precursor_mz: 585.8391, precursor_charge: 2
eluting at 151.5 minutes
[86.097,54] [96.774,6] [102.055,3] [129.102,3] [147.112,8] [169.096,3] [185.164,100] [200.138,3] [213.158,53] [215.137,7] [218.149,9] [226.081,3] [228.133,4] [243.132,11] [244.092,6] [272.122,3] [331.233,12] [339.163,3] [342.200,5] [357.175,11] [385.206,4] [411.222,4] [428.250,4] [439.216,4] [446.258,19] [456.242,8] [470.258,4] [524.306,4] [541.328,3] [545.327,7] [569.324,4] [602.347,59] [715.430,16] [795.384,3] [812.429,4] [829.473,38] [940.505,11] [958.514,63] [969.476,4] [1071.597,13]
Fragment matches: y(1) (147.112) | y(2) (218.149) | y(3) (331.233) | y(4) (446.258) | y(5) (545.327) | y(6) (602.347) | y(7) (715.430) | y(8) (829.473) | y(9) (958.514) | y(10) (1071.597) | b(2) (213.158) | b(3) (342.200) | b(4) (456.242) | b(5) (569.324) | y(1)-H2O (129.102) | y(2)-H2O (200.138) | y(4)-H2O (428.250) | y(9)-H2O (940.505) | b(4)-NH3 (439.216) | a(2) (185.164) | a(5) (541.328) | int. LE-CO (215.137) | int. EN-H2O (226.081) | int. NL (228.133) | int. LE (243.132) | int. EN (244.092) | int. GVD (272.122) | int. LEN-H2O (339.163) | int. LEN (357.175) | int. LGVD (385.206) | int. LENL (470.258) | L/I immonium (86.097) | E immonium (102.055)
Potential peptides:
1) VLENLGVDLAK | 99%
Theoretical neutral mass: 1169.6656 Da
Neutral mass: 1169.664 Da

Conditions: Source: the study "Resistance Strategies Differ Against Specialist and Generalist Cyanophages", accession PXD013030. The proteins were cleaved with trypsin. Instrument used: Q Exactive. Fragmentation used: HCD.